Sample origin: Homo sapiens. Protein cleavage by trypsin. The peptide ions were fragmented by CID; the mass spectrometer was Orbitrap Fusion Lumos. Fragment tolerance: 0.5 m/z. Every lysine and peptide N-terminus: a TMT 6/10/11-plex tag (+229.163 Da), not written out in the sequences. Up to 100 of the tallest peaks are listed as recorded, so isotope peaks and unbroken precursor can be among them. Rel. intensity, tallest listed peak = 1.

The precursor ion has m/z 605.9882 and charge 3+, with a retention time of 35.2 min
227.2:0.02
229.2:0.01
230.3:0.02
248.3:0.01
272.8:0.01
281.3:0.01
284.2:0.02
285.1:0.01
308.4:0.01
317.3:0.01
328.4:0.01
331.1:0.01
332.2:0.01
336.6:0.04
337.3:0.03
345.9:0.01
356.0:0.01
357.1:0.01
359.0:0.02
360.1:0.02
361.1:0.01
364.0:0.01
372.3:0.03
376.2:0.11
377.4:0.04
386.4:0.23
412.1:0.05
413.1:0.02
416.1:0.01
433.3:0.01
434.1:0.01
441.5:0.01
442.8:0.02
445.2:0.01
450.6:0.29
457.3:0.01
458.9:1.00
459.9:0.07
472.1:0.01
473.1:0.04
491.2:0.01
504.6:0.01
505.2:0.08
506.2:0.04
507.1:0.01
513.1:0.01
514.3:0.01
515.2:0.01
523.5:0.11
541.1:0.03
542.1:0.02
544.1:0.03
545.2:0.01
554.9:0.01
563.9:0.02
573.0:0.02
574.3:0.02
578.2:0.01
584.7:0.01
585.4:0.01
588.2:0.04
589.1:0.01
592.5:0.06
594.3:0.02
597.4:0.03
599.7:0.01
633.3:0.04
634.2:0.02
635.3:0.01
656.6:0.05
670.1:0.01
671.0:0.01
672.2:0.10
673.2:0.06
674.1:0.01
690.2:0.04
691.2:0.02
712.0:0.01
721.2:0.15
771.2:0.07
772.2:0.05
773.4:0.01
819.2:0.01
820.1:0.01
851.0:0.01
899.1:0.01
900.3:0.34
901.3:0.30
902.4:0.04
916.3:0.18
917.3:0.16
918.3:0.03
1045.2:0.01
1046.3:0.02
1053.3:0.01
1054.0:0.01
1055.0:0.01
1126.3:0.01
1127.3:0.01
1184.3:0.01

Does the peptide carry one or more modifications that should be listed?
The answer is no.

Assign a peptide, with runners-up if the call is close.
DAQQVEPEGQEK
Reliability: almost certain, 99%

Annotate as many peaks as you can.
376.2 y1, 505.2 y2, 633.3 y3, 690.2 y4, 916.3 y6, 458.9 y6++, 523.5 y7++, 544.1 b3, 672.2 b4, 771.2 b5, 386.4 b5++, 900.3 b6, 450.6 b6++, 721.2 b11++, 377.4 y1 13C, 506.2 y2 13C, 545.2 b3 13C, 634.2 y3 13C

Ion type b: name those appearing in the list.
b3, b4, b5, b6 and b11.

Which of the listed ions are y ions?
y1, y2, y3, y4, y6 and y7.